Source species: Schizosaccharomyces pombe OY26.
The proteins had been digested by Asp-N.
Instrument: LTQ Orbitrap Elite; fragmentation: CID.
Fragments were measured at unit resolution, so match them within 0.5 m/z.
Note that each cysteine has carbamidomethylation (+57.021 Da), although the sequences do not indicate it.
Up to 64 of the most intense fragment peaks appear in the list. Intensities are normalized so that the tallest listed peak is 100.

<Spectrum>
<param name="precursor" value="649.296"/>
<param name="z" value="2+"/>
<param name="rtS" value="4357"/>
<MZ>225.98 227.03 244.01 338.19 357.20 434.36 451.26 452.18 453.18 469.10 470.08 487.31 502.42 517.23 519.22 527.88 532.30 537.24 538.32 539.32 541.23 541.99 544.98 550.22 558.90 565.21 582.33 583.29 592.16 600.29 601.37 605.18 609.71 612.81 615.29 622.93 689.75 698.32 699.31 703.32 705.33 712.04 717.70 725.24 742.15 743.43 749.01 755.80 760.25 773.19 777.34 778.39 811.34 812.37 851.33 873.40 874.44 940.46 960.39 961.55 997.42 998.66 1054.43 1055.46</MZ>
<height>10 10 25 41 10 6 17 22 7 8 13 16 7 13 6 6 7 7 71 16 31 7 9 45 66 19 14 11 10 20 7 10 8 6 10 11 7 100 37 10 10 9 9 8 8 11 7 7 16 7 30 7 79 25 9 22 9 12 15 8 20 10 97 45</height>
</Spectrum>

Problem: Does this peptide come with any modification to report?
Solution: No modifications to list.

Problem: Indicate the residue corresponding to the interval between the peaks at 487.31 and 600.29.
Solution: With a residue mass of 113.08, leucine or isoleucine (L/I) matches the gap of 112.98.

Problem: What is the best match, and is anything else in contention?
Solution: DQGGELCSLRY (99%)

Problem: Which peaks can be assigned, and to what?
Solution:
ion	m/z
b2-H2O	225.98
b2-NH3	227.03
b2	244.01
y2	338.19
y3-NH3	434.36
y3	451.26
b5-H2O	469.10
b5-NH3	470.08
b5	487.31
y9++	527.88
y4	538.32
y4 M+1	539.32
b10++	558.90
b6-H2O	582.33
b6	600.29
b6 M+1	601.37
y5	698.32
y5 M+1	699.31
b7	760.25
y6	811.34
y6 M+1	812.37
y7	940.46
b9	960.39
b9 M+1	961.55
y8	997.42
y9	1054.43
y9 M+1	1055.46

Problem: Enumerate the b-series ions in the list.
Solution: b2, b5, b6, b7, b9 and b10.